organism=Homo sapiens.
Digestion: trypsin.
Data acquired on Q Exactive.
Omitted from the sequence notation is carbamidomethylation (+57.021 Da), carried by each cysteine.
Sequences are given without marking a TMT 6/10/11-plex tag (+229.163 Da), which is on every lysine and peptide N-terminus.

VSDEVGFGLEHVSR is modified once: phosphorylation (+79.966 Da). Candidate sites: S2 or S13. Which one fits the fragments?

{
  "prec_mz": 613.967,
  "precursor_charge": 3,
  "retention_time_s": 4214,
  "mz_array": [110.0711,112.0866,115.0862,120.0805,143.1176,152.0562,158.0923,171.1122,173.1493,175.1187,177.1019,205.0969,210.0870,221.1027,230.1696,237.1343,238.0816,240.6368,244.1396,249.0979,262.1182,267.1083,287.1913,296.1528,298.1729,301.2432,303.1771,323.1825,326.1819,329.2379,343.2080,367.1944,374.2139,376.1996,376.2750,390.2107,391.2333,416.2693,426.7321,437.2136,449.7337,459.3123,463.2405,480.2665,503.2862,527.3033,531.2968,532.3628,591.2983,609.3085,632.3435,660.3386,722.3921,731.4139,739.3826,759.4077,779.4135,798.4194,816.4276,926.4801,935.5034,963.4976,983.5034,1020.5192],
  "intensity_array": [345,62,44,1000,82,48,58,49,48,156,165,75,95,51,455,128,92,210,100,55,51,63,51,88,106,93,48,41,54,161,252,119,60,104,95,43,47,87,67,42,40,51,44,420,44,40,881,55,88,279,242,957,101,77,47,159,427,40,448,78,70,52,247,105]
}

The peptide is VSDEVGFGLEHVS[Phospho]R, with the modification on S13. Evidence: b3 at 531.2968, b4 at 660.3386 and b6 at 816.4276. Fits S13. Does not fit S2.

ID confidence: high, 99%
Ion assignments: immonium H 110.0711; immonium R-NH3 112.0866; immonium F 120.0805; internal-GL-CO 143.1176; y1-NH3 158.0923; internal-GL 171.1122; y1 175.1187; internal-GF-CO 177.1019; internal-GF 205.0969; tag ion 230.1696; internal-HV 237.1343; y4-H3PO4^2 240.6368; y2-H3PO4 244.1396; internal-EH-H2O 249.0979; internal-GFG 262.1182; internal-EH 267.1083; a1 301.2432; b1 329.2379; y3-H3PO4 343.2080; y7-H3PO4^2 390.2107; b2 416.2693; internal-GLEH 437.2136; y4-H3PO4 480.2665; b3 531.2968; y5-H3PO4 609.3085; a4 632.3435; b4 660.3386; y6-H3PO4 722.3921; a5 731.4139; b5 759.4077; y7-H3PO4 779.4135; b6-H2O 798.4194; b6 816.4276; y8-H3PO4 926.4801; a7 935.5034; b7 963.4976; y9-H3PO4 983.5034; b8 1020.5192